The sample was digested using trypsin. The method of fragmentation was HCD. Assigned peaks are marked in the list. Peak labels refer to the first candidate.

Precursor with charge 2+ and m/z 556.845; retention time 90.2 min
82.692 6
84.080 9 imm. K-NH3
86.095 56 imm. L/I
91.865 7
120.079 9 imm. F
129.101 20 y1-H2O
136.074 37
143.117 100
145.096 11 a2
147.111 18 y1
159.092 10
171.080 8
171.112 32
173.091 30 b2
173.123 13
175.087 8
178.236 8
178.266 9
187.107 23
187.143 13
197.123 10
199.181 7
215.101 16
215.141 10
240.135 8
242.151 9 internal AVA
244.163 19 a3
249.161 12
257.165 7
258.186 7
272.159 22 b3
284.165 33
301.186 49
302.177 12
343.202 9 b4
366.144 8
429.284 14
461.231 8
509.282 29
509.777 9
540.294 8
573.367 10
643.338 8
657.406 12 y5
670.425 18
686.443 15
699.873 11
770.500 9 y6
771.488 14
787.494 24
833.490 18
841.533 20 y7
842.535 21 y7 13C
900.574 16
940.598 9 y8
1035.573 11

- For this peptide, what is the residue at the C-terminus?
  Residue: lysine (K).

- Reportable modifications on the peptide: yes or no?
  Negative.

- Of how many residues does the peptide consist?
  A total of 10 residues.

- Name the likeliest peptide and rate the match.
  1. TAVALFLLHK 99%

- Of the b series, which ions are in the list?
  b2, b3 and b4.

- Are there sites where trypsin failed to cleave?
  It has none.